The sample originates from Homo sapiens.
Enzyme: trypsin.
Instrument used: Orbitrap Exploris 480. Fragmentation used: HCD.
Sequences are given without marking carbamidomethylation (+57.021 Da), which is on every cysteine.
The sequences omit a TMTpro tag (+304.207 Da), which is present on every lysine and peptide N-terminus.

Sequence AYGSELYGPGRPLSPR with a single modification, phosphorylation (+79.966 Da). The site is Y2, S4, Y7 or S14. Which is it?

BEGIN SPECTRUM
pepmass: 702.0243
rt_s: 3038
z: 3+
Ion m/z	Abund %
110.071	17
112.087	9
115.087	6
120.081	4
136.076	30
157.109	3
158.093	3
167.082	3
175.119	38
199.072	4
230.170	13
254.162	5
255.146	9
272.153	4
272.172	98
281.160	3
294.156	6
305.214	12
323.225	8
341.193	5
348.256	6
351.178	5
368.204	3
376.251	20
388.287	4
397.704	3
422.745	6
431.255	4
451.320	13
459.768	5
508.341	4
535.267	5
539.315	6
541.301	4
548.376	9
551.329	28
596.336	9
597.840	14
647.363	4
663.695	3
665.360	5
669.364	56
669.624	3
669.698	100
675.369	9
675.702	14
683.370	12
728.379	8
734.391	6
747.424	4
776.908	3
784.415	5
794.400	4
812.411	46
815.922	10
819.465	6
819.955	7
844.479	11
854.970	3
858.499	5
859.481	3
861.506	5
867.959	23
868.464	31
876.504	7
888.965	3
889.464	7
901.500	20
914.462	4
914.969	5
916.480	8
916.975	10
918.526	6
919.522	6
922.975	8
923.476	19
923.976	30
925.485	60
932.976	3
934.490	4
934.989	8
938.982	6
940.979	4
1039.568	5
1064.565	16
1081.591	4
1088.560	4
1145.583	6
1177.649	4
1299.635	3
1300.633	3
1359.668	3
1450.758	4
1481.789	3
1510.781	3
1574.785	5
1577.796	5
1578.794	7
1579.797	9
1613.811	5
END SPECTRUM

With the modification on S14 there is a fit to b(11)++ at 728.379, b(7) at 1088.560 and b(8) at 1145.583; with it on Y7 there is not. S14, not S4, is consistent with b(4) at 683.370, b(11)++ at 728.379 and b(5) at 812.411. The ions b(3) at 596.336, b(4) at 683.370 and b(5) at 812.411 fit S14 and not Y2. The peptide is AYGSELYGPGRPLS[+79.9663]PR, with the modification on S14.

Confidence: 99%
Peak assignments:
175.119: y(1)
272.172: y(2)
376.251: b(1)
539.315: b(2)
596.336: b(3)
683.370: b(4)
812.411: b(5)
1088.560: b(7)
1145.583: b(8)
728.379: b(11)++
776.908: b(12)++
157.109: y(1)-H2O
158.093: y(1)-NH3
254.162: y(2)-H2O
255.146: y(2)-NH3
341.193: y(3)-H3PO4
551.329: y(5)-H3PO4
861.506: y(8)-H3PO4
431.255: y(8)-H3PO4++
918.526: y(9)-H3PO4
459.768: y(9)-H3PO4++
1081.591: y(10)-H3PO4
541.301: y(10)-H3PO4++
597.840: y(11)-H3PO4++
734.391: y(14)-H3PO4++
815.922: y(15)-H3PO4++
665.360: b(4)-H2O
794.400: b(5)-H2O
867.959: b(14)-H3PO4++
916.480: b(15)-H3PO4++
348.256: a(1)
784.415: a(5)
669.364: parent-H3PO4+++
368.204: internal GPGR
112.087: Imm-R-NH3
136.076: Imm-Y
305.214: whole tag
669.698: parent-H3PO4+++ 13C
868.464: b(14)-H3PO4++ 13C
916.975: b(15)-H3PO4++ 13C
919.522: y(9)-H3PO4 13C